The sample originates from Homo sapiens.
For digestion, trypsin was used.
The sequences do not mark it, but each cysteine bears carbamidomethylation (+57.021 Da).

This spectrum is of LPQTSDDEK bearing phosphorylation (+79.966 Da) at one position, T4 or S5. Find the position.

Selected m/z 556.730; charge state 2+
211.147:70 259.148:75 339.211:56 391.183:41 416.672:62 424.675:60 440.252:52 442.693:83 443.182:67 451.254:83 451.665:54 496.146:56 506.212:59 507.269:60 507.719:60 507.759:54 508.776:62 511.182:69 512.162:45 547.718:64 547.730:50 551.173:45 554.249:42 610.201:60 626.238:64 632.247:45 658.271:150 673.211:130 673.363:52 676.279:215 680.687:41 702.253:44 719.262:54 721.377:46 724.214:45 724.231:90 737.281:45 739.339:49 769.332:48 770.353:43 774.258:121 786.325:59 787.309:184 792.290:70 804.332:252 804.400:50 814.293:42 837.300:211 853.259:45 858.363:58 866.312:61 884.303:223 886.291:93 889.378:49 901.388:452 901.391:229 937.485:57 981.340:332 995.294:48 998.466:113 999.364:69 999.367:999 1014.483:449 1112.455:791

S5, not T4, is consistent with b(4) at 440.252 and y(5) at 673.211. With the modification at S5, the peptide reads LPQTS[+79.9663]DDEK.

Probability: 98%
Matched peaks: 211.15 (b(2)) | 391.18 (y(3)) | 440.25 (b(4)) | 451.67 (y(7)²⁺) | 506.21 (y(4)) | 547.72 (parent-H2O²⁺) | 673.21 (y(5)) | 676.28 (y(6)-H3PO4) | 739.34 (b(7)-H3PO4) | 774.26 (y(6)) | 804.33 (y(7)-H3PO4) | 837.30 (b(7)) | 884.30 (y(7)-H2O) | 901.39 (y(8)-H3PO4) | 999.37 (y(8)) | 1112.46 (parent)